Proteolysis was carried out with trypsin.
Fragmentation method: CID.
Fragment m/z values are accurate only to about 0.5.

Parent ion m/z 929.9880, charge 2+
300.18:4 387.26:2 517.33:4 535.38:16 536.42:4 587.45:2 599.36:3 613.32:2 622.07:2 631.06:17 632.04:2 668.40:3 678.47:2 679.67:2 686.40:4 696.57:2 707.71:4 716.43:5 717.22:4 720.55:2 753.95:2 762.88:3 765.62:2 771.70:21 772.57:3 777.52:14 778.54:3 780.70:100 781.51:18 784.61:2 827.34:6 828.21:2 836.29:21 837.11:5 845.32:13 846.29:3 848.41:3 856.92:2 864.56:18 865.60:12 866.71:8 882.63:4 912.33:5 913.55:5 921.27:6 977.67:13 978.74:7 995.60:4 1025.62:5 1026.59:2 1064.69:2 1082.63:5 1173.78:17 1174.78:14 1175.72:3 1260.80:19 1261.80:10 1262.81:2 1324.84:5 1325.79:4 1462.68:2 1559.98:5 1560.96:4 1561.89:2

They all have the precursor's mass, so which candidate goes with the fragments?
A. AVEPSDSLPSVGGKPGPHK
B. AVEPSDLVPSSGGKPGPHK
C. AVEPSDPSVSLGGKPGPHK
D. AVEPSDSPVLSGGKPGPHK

(D)

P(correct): 99%
Peak annotations:
y16++ 780.70
y17-H2O++ 836.29
y16-H2O++ 771.70
y13+ 1260.80
y9+ 864.56
y12+ 1173.78
y13++ 631.06
y5+ 535.38
y12+ isotope 1174.78
y8+ 777.52
y17++ 845.32
y10+ 977.67
y9+ isotope 865.60
y13+ isotope 1261.80
y10+ isotope 978.74
precursor-H2O++ 921.27
b14+ 1324.84
y16+ 1559.98
b11+ 1082.63
y5-H2O+ 517.33
b9+ 882.63
b10+ 995.60
y5+ isotope 536.42
y16+ isotope 1560.96
b3+ 300.18
b14+ isotope 1325.79
b7+ 686.40
b7-H2O+ 668.40
y8+ isotope 778.54
b6+ 599.36
y12++ 587.45
y7+ 720.55
b11-H2O+ 1064.69